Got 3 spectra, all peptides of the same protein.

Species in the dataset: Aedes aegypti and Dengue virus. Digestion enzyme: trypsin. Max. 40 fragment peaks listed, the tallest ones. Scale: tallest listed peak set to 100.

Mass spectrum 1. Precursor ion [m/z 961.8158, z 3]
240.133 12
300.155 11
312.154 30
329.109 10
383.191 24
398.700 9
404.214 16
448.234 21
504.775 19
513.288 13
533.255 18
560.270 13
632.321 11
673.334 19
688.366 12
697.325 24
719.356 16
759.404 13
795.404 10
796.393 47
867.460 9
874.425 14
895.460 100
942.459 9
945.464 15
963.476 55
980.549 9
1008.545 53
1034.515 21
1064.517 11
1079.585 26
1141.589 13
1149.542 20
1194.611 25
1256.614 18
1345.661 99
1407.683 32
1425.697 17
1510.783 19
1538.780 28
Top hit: DRPVNDVVIADSGSLPVDAPFSVEKADA (confidence 0.99)
Fragment matches: 300.155 -> internal-IAD | 312.154 -> internal-PVD | 383.191 -> internal-PVDA | 398.700 -> b7++ | 404.214 -> y4 | 448.234 -> b8++ | 504.775 -> b9++ | 533.255 -> y5 | 560.270 -> internal-PFSVE | 632.321 -> y6 | 673.334 -> y13++ | 688.366 -> internal-PFSVEK | 697.325 -> b6 | 719.356 -> y7 | 796.393 -> b7 | 895.460 -> b8 | 945.464 -> y9-H2O | 963.476 -> y9 | 980.549 -> a9 | 1008.545 -> b9 | 1034.515 -> y10 | 1079.585 -> b10 | 1149.542 -> y11 | 1194.611 -> b11 | 1345.661 -> y13 | 1407.683 -> b14-H2O | 1425.697 -> b14 | 1510.783 -> a15 | 1538.780 -> b15

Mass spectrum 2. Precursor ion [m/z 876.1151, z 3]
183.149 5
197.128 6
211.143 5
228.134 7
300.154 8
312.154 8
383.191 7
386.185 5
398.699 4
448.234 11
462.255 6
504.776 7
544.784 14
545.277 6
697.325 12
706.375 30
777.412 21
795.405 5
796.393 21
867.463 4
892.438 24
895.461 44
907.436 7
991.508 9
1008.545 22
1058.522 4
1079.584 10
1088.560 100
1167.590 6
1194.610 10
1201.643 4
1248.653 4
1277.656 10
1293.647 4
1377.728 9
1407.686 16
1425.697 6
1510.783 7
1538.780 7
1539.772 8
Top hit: DRPVNDVVIADSGSLPVDAPFSVEK (confidence 0.99)
Fragment matches: 183.149 -> internal-LP-CO | 197.128 -> internal-PV | 211.143 -> internal-LP | 300.154 -> internal-IAD | 312.154 -> internal-PVD | 383.191 -> internal-PVDA | 398.699 -> b7++ | 448.234 -> b8++ | 462.255 -> y4 | 504.776 -> b9++ | 544.784 -> y10++ | 697.325 -> b6 | 706.375 -> y6 | 777.412 -> y7 | 796.393 -> b7 | 867.463 -> a8 | 892.438 -> y8 | 895.461 -> b8 | 991.508 -> y9 | 1008.545 -> b9 | 1079.584 -> b10 | 1088.560 -> y10 | 1167.590 -> b23-NH3++ | 1194.610 -> b11 | 1201.643 -> y11 | 1407.686 -> b14-H2O | 1425.697 -> b14 | 1510.783 -> a15 | 1538.780 -> b15 | 1539.772 -> b15 iso1

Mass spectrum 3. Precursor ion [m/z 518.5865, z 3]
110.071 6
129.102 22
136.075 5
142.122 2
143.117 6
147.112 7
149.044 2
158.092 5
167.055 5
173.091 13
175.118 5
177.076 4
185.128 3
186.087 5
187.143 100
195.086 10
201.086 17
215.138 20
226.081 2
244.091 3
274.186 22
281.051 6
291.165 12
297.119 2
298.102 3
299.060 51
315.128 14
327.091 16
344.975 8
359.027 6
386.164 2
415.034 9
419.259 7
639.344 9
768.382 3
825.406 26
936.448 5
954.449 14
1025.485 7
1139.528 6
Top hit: TLAENAEGEGYKGSK (confidence 0.99)
Fragment matches: 129.102 -> y1-H2O | 136.075 -> immonium Y | 147.112 -> y1 | 158.092 -> internal-NA-CO | 173.091 -> internal-AE-CO | 185.128 -> internal-LA | 186.087 -> internal-NA | 187.143 -> a2 | 201.086 -> internal-AE | 215.138 -> b2 | 226.081 -> internal-EN-H2O | 244.091 -> internal-EN | 291.165 -> y3 | 297.119 -> internal-AEN-H2O | 315.128 -> internal-AEN | 386.164 -> internal-AENA | 419.259 -> y4 | 639.344 -> y6 | 768.382 -> y7 | 825.406 -> y8 | 954.449 -> y9 | 1025.485 -> y10 | 1139.528 -> y11

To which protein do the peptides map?
Peptidyl-prolyl cis-trans isomerase (AaeL_AAEL013279, Q16JN0, Aedes aegypti).

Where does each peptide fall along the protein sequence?
TLAENAEGEGYKGSK (58-72), DRPVNDVVIADSGSLPVDAPFSVEK (171-195), DRPVNDVVIADSGSLPVDAPFSVEKADA (171-198).

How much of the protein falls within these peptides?
The peptides include 43 of the 198 residues of the protein (22%).